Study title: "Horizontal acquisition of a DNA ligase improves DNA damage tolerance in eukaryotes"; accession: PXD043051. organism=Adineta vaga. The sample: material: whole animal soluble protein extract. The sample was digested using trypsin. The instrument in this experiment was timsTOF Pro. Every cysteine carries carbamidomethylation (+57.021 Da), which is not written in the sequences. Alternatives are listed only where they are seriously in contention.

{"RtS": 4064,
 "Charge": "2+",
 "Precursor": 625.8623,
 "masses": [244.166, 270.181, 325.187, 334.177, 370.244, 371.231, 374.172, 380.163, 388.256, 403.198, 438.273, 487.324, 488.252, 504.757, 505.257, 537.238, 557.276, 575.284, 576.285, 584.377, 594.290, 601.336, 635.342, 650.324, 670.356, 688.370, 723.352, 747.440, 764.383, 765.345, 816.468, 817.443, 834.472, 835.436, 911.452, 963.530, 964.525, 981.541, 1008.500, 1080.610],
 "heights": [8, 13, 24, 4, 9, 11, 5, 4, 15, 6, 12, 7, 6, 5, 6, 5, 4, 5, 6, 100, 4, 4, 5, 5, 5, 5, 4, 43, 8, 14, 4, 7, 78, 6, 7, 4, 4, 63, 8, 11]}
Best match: GLVFSYPVQIK
Reliability: almost certain
Modifications: none
Formula: C61H95N13O15
Theoretical neutral mass: 1249.7071 Da
Precursor mass error: +2.4 ppm
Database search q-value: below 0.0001
Observed mass: 1249.710 Da
Fragment assignments: [(388.26, "y3"), (487.32, "y4"), (584.38, "y5"), (747.44, "y6"), (834.47, "y7"), (981.54, "y8"), (1080.61, "y9"), (270.18, "b3"), (370.24, "y3-H2O"), (371.23, "y3-NH3"), (816.47, "y7-H2O"), (817.44, "y7-NH3"), (963.53, "y8-H2O"), (325.19, "PVQ internal"), (334.18, "VFS internal"), (438.27, "PVQI internal"), (488.25, "YPVQ internal"), (964.53, "y8-H2O+i")]